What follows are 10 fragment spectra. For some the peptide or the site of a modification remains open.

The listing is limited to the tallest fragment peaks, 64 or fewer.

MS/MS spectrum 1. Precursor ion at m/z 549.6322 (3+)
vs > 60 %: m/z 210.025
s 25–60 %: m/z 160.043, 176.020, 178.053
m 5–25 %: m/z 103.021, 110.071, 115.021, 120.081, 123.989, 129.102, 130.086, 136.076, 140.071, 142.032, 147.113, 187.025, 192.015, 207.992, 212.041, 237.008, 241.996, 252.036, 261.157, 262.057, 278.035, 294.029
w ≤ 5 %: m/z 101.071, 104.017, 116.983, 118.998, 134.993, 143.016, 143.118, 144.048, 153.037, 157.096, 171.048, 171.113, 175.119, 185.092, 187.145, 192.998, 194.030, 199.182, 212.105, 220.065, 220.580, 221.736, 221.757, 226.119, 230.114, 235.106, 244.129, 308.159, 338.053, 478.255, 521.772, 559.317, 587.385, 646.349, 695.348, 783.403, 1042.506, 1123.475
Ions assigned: {"y1": 147.113, "y2": 261.157, "y6": 559.317, "y7": 646.349, "y8": 783.403, "y10++": 478.255, "y11++": 521.772, "b2": 230.114, "y1-H2O": 129.102, "y1-NH3": 130.086, "y2-NH3": 244.129, "b2-H2O": 212.105, "a1": 101.071, "immonium H": 110.071, "immonium F": 120.081}
Potential peptides:
* QTLLFSATHSGAGLNK selected as M+2: 0.85
* anything else: 0.15
Theoretical neutral mass: 1643.8631 Da
Matched intensity: 14%
Precursor neutral mass: 1645.875 Da (M+2 peak)
Residues the ladder does not order: Q1-T2, L3-F5, A7-T8, G11-L14

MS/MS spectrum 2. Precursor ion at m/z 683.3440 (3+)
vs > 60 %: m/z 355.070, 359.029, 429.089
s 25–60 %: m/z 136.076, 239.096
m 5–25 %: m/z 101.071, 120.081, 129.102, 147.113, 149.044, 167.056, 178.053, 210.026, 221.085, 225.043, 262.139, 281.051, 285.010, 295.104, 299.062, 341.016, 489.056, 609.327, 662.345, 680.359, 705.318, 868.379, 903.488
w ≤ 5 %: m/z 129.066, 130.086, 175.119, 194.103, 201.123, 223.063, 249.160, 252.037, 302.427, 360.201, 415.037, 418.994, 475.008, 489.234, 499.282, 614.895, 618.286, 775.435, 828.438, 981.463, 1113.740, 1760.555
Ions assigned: {"y1": 175.119, "y3": 360.201, "y4": 489.234, "y5": 618.286, "y6": 705.318, "y7": 868.379, "y8": 981.463, "b5": 499.282, "b6": 662.345, "b7": 775.435, "b8": 903.488, "immonium Q": 101.071, "immonium Y": 136.076}
Potential peptides:
* KVAEAYLQYLYSEEGQR selected as M+1: 0.99
Theoretical neutral mass: 2046.0058 Da
Matched intensity: 19%
Precursor neutral mass: 2047.010 Da (M+1 peak)
Residues the ladder does not order: K1-A5, G15-Q16

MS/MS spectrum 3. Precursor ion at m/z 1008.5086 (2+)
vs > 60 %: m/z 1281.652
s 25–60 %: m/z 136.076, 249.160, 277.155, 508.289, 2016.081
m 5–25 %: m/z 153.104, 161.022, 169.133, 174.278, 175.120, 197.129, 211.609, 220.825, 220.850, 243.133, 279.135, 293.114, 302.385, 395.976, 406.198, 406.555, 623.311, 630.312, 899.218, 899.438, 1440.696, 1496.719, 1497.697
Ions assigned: {"y1": 175.120, "y4": 508.289, "y5": 623.311, "y11": 1281.652, "b2": 277.155, "b3": 406.198, "a2": 249.160, "internal-EL": 243.133, "internal-YE": 293.114, "immonium Y": 136.076}
Potential peptides:
* LYELGSAPGDLLYDGIYR selected as M+1: 0.90
Theoretical neutral mass: 2014.0048 Da
Matched intensity: 60%
Precursor neutral mass: 2015.003 Da (M+1 peak)
Residues the ladder does not order: L1-Y2, L4-A7, P8-Y13, G15-Y17

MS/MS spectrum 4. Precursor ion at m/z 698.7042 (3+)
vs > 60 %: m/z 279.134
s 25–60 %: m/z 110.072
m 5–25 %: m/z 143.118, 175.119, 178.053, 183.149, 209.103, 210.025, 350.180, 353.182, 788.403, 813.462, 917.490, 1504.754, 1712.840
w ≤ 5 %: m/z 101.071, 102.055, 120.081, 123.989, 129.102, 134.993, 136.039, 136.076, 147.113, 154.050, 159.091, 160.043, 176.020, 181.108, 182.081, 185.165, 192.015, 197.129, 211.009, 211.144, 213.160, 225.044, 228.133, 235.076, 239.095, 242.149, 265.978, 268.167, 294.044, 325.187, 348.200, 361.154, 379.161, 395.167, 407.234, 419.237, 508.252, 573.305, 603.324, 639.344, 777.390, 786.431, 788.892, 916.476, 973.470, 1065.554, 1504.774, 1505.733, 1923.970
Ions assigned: {"y1": 175.119, "y4": 603.324, "y6": 813.462, "y6++": 407.234, "y12": 1504.754, "y13++": 788.403, "y14": 1712.840, "b3": 268.167, "a2": 143.118, "internal-PLH": 348.200, "internal-PLHA": 419.237, "immonium E": 102.055, "immonium H": 110.072, "immonium W": 159.091}
Potential peptides:
* GIPLHAPEDVNHPLWLER selected as M+1: 0.90
Theoretical neutral mass: 2092.0854 Da
Matched intensity: 34%
Precursor neutral mass: 2093.091 Da (M+1 peak)
Residues the ladder does not order: G1-P3, P7-H12, P13-L14, W15-E17

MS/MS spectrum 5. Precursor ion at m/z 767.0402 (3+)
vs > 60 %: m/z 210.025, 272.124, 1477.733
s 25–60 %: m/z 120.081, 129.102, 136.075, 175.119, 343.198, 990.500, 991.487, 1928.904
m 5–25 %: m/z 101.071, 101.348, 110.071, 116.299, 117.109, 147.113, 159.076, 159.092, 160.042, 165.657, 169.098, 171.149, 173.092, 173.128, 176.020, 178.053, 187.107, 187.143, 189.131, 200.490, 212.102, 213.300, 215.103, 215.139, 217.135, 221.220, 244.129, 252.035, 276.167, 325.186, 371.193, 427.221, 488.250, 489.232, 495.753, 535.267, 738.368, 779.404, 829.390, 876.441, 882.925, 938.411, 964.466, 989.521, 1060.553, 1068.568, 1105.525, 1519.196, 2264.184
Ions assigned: {"y1": 175.119, "y6": 779.404, "y8": 990.500, "y8++": 495.753, "y9": 1105.525, "y12": 1477.733, "y15++": 882.925, "y16++": 964.466, "b2": 215.103, "b3": 272.124, "b4": 371.193, "a2": 187.107, "a3": 244.129, "a4": 343.198, "internal-TA": 173.092, "internal-PN": 212.102, "internal-DPFK": 488.250, "immonium F": 120.081, "immonium Y": 136.075}
Potential peptides:
* VDGVYTADPFKDPNAEKFER selected as M+1: 0.90
Theoretical neutral mass: 2297.0964 Da
Matched intensity: 50%
Precursor neutral mass: 2298.099 Da (M+1 peak)
Residues the ladder does not order: V1-D2, T6-D8, P9-K11, P13-N14, A15-E19

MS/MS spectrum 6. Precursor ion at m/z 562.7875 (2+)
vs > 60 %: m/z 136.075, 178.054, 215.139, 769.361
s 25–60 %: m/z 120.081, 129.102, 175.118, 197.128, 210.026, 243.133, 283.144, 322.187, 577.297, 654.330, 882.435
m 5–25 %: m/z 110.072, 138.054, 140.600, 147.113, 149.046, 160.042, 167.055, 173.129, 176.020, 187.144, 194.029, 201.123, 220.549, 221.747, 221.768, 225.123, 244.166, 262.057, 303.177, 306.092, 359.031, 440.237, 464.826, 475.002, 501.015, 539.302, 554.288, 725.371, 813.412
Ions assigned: {"y1": 175.118, "y2": 303.177, "y3": 440.237, "y4": 539.302, "y5": 654.330, "y6": 769.361, "y7": 882.435, "b2": 243.133, "b2-H2O": 225.123, "a2": 215.139, "immonium H": 110.072}
Potential peptides:
* ELLDDVHQR: 0.99
Theoretical neutral mass: 1123.5622 Da
Matched intensity: 36%
Precursor neutral mass: 1123.560 Da
Residues the ladder does not order: E1-L2

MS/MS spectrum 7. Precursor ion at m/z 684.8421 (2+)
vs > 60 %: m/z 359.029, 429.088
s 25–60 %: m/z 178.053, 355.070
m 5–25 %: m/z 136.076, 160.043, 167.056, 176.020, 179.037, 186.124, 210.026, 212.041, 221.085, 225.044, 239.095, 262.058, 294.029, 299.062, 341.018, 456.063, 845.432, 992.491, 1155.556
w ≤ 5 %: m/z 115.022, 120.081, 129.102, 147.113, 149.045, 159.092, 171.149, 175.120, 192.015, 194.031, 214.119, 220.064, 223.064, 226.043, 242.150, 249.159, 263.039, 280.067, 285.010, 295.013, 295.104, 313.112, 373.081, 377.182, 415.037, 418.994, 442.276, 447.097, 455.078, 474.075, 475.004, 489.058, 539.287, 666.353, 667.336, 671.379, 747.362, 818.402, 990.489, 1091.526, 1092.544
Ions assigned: {"y1": 175.120, "y4": 442.276, "y7": 671.379, "y8": 845.432, "y9": 992.491, "y10": 1155.556, "b2": 214.119, "b3": 377.182, "a2": 186.124, "immonium F": 120.081, "immonium Y": 136.076}
Potential peptides:
* NVYFC[Propionamide]SAAPAVR: 0.40
* anything else: 0.60
Precursor neutral mass: 1367.670 Da

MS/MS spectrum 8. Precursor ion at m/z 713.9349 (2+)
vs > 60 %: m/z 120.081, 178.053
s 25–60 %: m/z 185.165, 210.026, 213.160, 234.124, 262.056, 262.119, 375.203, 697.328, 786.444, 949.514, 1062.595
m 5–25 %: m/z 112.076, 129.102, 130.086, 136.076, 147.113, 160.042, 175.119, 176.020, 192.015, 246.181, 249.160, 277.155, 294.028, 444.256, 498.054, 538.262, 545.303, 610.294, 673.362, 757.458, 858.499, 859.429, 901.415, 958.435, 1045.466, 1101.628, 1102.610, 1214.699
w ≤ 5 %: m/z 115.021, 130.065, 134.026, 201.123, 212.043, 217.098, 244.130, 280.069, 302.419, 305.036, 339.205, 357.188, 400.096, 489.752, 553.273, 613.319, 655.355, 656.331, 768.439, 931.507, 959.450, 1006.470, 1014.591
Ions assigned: {"y1": 147.113, "y2": 246.181, "y7": 757.458, "y8": 858.499, "y9": 1014.591, "y10": 1101.628, "y11": 1214.699, "b2": 213.160, "y1-H2O": 129.102, "y1-NH3": 130.086, "a2": 185.165}
Potential peptides:
* LVLSK[Formyl]TGQQVVVK: 0.90
Theoretical neutral mass: 1425.8555 Da
Matched intensity: 18%
Precursor neutral mass: 1425.855 Da
Residues the ladder does not order: L1-V2, G7-V11

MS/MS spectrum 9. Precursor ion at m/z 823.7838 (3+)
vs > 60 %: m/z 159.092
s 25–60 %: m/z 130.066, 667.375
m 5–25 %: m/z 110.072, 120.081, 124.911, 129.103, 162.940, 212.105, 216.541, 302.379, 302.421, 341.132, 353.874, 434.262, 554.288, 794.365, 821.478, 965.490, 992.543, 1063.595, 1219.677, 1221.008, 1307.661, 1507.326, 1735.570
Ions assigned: {"y4": 434.262, "y10": 992.543, "y11": 1063.595, "y13": 1219.677, "b6": 554.288, "b7": 667.375, "b10": 965.490, "b13": 1307.661, "y1-H2O": 129.103, "immonium W": 159.092}
Potential peptides:
* [Carbamidomethyl]-LPAGGTLPSNWVGVAATSTVVSTVK: 0.40
* anything else: 0.60
Precursor neutral mass: 2468.330 Da

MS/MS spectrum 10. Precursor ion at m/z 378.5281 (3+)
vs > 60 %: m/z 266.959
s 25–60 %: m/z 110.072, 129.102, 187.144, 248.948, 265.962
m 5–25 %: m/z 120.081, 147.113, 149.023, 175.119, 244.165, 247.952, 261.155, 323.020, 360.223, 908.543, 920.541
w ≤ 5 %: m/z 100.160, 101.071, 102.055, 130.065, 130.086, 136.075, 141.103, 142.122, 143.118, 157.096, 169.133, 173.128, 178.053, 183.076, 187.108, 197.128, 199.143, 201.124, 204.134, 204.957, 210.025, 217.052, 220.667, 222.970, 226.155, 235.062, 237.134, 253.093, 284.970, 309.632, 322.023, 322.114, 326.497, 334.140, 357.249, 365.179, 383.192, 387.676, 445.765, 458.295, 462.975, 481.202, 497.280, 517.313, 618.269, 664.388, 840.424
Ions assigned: {"y1": 147.113, "y2": 204.134, "y3": 261.155, "y4": 360.223, "y5": 497.280, "y8": 840.424, "y9+++": 326.497, "b2": 157.096, "b7++": 387.676, "y1-NH3": 130.086, "y2-NH3": 187.108, "a2": 129.102, "internal-HDVE": 481.202, "immonium E": 102.055, "immonium H": 110.072}
Potential peptides:
* GVHDVEHVGGK: 0.95
Theoretical neutral mass: 1132.5625 Da
Matched intensity: 25%
Precursor neutral mass: 1132.562 Da
Residues the ladder does not order: G1-V2, D4-E6

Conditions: The peptides come from proteins digested with trypsin. The instrument used was Orbitrap Fusion. Fragments with a clear isotope pattern were recalculated as singly charged ions.